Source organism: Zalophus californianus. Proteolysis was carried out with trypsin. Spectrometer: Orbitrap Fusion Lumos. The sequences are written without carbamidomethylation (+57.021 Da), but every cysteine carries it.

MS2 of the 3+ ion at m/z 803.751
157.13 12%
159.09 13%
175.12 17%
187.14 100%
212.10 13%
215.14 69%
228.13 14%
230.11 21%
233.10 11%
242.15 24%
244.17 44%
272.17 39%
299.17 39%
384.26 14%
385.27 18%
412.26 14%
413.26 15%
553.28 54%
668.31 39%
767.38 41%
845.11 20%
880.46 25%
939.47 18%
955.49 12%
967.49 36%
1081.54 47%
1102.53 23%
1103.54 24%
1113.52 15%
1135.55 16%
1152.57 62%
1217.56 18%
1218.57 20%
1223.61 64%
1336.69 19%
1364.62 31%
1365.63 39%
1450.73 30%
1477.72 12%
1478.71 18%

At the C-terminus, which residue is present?
R (arginine).

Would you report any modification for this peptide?
No modifications to list.

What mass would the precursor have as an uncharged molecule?
Neutral mass: 2408.231 Da; formula: (m/z − 1.00728) × 3.

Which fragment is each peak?
175.12	y1
272.17	y2
553.28	y5
668.31	y6
767.38	y7
880.46	y8
967.49	y9
1081.54	y10
1152.57	y11
1223.61	y12
1336.69	y13
1450.73	y14
215.14	b2
1135.55	y11-NH3
187.14	a2
212.10	int(TQ-H2O)
228.13	int(NL)
230.11	int(TQ)
233.10	int(MT)
242.15	int(QI)
299.17	int(NLA)

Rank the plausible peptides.
TLMTQIDGVNLAANSLVDSGHPR [0.99]

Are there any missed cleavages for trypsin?
None present.

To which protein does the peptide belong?
Spectrin beta chain (SPTB, A0A6J2AYR9), residues 899 to 921.

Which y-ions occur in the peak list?
y1, y2, y5, y6, y7, y8, y9, y10, y11, y12, y13 and y14.

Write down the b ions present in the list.
b2.